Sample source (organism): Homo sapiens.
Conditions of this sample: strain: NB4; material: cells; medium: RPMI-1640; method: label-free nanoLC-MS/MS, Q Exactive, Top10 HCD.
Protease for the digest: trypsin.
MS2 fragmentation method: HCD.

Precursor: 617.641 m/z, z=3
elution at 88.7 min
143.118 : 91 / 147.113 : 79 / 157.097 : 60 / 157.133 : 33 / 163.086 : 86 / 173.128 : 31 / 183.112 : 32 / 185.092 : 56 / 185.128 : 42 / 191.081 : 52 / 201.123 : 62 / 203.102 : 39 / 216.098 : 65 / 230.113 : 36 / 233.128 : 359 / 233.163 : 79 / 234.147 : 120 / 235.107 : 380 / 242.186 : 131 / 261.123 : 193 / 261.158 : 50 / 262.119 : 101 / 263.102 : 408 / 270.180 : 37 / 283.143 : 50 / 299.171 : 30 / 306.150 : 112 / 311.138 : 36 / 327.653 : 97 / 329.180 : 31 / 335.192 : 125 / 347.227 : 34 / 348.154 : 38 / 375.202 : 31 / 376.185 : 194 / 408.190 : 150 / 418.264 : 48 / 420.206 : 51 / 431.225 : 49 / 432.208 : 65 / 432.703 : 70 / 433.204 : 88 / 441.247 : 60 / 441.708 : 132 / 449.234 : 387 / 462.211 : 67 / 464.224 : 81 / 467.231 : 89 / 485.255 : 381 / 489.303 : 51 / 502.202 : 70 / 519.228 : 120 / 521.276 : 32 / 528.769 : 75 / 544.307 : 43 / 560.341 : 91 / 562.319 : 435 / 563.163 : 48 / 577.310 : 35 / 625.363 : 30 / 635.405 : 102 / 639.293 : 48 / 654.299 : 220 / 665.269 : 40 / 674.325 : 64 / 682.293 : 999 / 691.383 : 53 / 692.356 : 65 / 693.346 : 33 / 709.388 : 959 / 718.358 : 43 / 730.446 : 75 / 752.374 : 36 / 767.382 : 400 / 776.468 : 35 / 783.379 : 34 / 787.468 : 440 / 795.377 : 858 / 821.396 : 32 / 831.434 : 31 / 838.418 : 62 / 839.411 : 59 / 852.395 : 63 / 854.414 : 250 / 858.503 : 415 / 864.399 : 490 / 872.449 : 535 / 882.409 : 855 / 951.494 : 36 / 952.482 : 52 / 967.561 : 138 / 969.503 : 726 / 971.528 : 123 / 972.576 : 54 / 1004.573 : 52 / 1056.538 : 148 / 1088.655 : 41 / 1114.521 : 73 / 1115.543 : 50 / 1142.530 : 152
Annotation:
y(1): 147.11
int SP-CO: 157.10
a(1): 163.09
int IS-CO: 173.13
int IS-H2O: 183.11
int SP: 185.09
b(1): 191.08
int IS: 201.12
int NT: 216.10
int PY-CO: 233.13
int FI-CO: 233.16
y(2): 234.15
int PY: 261.12
int FI: 261.16
int YF-CO: 283.14
int YF: 311.14
int INT: 329.18
y(3): 335.19
int SPY: 348.15
int FIN: 375.20
int PYF: 408.19
y(4)-H2O: 431.23
y(4)-NH3: 432.21
b(7)-H2O^2: 432.70
b(7)^2: 441.71
y(4): 449.23
b(3): 462.21
y(8)^2: 485.26
b(4)-NH3: 502.20
b(4): 519.23
int PYFI: 521.28
y(9)^2: 528.77
y(5)-H2O: 544.31
y(5): 562.32
a(5): 654.30
b(5)-NH3: 665.27
b(5): 682.29
y(6)-H2O: 691.38
y(6)-NH3: 692.36
y(6): 709.39
a(6): 767.38
b(6): 795.38
a(7): 854.41
b(7)-H2O: 864.40
y(7): 872.45
b(7): 882.41
y(8)-H2O: 951.49
y(8)-NH3: 952.48
y(8): 969.50
y(9): 1056.54
b(9): 1142.53
Candidate: [Carbamyl]-FDRGYISPYFINTSK
Conf.: confident
Other candidates: none in contention
Theoretical neutral mass: 1849.8999 Da; Observed mass: 1849.901 Da; Stretches of unproven order: D2-R3